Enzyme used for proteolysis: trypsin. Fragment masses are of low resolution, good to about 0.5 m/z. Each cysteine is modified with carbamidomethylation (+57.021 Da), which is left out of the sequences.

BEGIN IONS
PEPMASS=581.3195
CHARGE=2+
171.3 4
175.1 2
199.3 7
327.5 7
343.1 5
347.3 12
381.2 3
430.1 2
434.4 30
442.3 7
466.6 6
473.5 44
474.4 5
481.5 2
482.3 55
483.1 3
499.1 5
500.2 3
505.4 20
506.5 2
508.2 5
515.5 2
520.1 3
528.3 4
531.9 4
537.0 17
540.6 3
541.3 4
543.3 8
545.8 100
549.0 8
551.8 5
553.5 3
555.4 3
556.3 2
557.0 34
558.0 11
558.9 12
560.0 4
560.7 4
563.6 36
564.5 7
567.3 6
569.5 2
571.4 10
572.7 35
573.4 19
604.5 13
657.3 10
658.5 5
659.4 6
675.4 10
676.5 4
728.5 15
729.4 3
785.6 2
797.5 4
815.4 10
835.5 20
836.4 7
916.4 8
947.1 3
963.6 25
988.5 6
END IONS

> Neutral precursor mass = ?
1160.624 Da [(m/z − 1.00728) × 2].

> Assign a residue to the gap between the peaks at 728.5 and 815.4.
gap=86.9; residue=serine (S); residue mass=87.0

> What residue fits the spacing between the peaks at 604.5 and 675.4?
Taking the difference yields 70.9, in agreement with alanine (A), residue mass 71.0.

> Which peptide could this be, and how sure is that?
VVQCAVASSLK, high, 99%

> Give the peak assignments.
  171.3 a(2)+
  199.3 b(2)+
  347.3 y(3)+
  434.4 y(4)+
  473.5 y(9)-H2O++
  482.3 y(9)++
  505.4 y(5)+
  506.5 y(5)+ isotope
  531.9 y(10)++
  541.3 b(5)-NH3+
  572.7 precursor-H2O++
  604.5 y(6)+
  657.3 b(6)+
  675.4 y(7)+
  676.5 y(7)+ isotope
  728.5 b(7)+
  729.4 b(7)+ isotope
  797.5 b(8)-H2O+
  815.4 b(8)+
  835.5 y(8)+
  836.4 y(8)+ isotope
  963.6 y(9)+

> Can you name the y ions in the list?
y3, y4, y5, y6, y7, y8, y9 and y10.

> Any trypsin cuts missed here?
It has none.

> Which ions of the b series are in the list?
b2, b6, b7 and b8.